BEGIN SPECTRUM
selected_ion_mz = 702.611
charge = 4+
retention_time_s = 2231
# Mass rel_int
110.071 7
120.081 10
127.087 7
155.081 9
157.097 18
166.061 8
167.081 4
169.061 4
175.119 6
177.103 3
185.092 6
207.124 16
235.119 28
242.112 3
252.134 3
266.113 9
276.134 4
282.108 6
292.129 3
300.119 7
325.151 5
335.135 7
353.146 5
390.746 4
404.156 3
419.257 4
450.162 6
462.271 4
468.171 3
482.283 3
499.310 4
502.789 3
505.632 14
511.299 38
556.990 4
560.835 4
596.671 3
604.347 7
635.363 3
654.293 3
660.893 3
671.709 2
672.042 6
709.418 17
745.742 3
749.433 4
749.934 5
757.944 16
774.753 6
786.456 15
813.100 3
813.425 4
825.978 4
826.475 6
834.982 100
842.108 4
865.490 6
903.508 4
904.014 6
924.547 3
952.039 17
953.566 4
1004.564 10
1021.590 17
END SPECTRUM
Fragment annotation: 175.119 [y1 +R], 499.310 [y4 +PRA], 390.746 [y7++ +PLA], 419.257 [y8++ +G], 1021.590 [y10 +PS], 511.299 [y10++], 560.835 [y11++ +V], 604.347 [y12++ +S], 660.893 [y13++ +L], 709.418 [y14++ +P], 757.944 [y15++ +P], 505.632 [y15+++], 786.456 [y16++ +G], 834.982 [y17++ +P], 556.990 [y17+++], 903.508 [y18++ +H], 952.039 [y19++ +P], 745.742 [y22+++ +GFQ], 774.753 [y23+++ +S], 813.100 [y24+++ +D], 842.108 [y25+++ +S], 482.283 [y4-NH3], 1004.564 [y10-NH3], 502.789 [y10-NH3++], 749.433 [y15-NH3++], 825.978 [y17-H2O++], 826.475 [y17-NH3++], 169.061 [b2-H2O], 266.113 [b3-H2O], 353.146 [b4-H2O], 468.171 [b5-H2O], 127.087 [int. GP-CO], 155.081 [int. GP], 157.097 [int. PS-CO], 167.081 [int. PS-H2O], 185.092 [int. PS], 207.124 [int. PH-CO], 235.119 [int. PH], 242.112 [int. GPS], 252.134 [int. PGP], 276.134 [int. FQ], 282.108 [int. PSD-H2O], 292.129 [int. SGF], 300.119 [int. PSD], 462.271 [int. PGPPL], 110.071 [immonium H], 120.081 [immonium F], 749.934 [y15-NH3++ isotope], 904.014 [y18++ isotope]
First choice: EGPSDSGFQPHPGPPLSVPSGPLAPRAR
How sure: 99%
Modifications: none
Formula: C124H191N37O38
Share of listed intensity explained: 88%
Bonds covered: 18 of 27
Measured neutral mass: 2806.415 Da
Order taken from the database: E1-P3, G7-Q9, P19-S20, P22-A24, P25-A27

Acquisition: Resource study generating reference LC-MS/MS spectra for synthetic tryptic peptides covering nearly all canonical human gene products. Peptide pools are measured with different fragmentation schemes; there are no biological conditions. Sample details: run type: standard. The technique used to fragment the peptides was HCD. Sample: chemically synthesised peptides.